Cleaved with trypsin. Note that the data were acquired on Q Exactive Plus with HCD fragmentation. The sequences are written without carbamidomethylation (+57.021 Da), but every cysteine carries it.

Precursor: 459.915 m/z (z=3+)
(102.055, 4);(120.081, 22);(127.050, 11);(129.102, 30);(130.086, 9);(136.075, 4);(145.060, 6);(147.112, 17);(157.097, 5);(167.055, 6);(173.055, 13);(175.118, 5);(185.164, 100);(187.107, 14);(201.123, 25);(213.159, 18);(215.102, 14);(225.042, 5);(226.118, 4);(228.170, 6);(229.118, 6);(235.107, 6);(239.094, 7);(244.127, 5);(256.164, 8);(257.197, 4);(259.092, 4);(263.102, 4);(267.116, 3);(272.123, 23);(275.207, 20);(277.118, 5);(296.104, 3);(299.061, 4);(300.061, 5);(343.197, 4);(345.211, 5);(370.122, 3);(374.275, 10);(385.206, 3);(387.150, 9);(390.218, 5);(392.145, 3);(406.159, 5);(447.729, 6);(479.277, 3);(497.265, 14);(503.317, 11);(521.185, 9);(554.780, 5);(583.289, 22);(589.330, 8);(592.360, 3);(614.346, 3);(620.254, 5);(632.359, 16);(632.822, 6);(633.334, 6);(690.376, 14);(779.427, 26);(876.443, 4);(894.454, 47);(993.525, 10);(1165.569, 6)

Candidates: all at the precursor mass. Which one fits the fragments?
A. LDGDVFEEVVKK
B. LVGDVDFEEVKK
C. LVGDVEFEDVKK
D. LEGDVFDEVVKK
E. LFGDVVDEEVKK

Select B (LVGDVDFEEVKK). Ion types: b and y; matched: 5 for A, 17 for B, 13 for C, 4 for D and 6 for E.

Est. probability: 0.99
Peak annotations: y_1+ 147.112, y_2+ 275.207, y_3+ 374.275, y_4+ 503.317, y_5+ 632.359, y_6+ 779.427, y_6++ 390.218, y_7+ 894.454, y_7++ 447.729, y_8+ 993.525, y_8++ 497.265, y_9++ 554.780, y_10+ 1165.569, y_10++ 583.289, y_11++ 632.822, b_2+ 213.159, b_4+ 385.206, y_1-H2O+ 129.102, y_1-NH3+ 130.086, y_2-H2O+ 257.197, y_5-H2O+ 614.346, y_7-H2O+ 876.443, a_2+ 185.164, int GD-CO 145.060, int VG 157.097, int GD 173.055, int DV-CO 187.107, int EV-CO 201.123, int DV 215.102, int VK 228.170, int EV 229.118, int DF-CO 235.107, int EE 259.092, int DF 263.102, int VGD 272.123, int FE 277.118, int GDVD 387.150, int DFE 392.145, int FEE 406.159, int DFEE 521.185, immonium E 102.055, immonium F 120.081